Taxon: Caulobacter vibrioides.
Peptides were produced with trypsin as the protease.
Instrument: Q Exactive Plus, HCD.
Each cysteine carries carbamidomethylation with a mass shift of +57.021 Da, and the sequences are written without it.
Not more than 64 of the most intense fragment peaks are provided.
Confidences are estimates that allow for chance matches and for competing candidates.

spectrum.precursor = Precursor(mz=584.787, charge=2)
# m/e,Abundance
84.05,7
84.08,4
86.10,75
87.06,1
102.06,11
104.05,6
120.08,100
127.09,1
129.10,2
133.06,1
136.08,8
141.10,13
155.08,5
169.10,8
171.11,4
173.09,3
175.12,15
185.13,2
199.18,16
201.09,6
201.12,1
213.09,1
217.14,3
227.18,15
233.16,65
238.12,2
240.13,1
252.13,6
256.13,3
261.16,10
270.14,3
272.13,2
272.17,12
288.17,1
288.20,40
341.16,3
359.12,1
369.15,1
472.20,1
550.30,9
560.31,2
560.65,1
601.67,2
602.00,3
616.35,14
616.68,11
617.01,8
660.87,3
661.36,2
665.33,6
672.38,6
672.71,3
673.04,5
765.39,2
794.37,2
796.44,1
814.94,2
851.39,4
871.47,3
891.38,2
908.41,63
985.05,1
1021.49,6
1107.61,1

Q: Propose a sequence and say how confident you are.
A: FLGGEDFDLR (confident)

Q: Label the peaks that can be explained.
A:
- 175.12: y(1) +R
- 288.20: y(2) +L
- 550.30: y(4) +FD
- 665.33: y(5) +D
- 794.37: y(6) +E
- 851.39: y(7) +G
- 908.41: y(8) +G
- 1021.49: y(9) +L
- 261.16: b(2) +FL
- 891.38: y(8)-NH3
- 233.16: a(2)
- 171.11: int LG
- 359.12: int GGED
- 84.05: E-H2O immonium
- 86.10: L/I immonium
- 102.06: E immonium
- 120.08: F immonium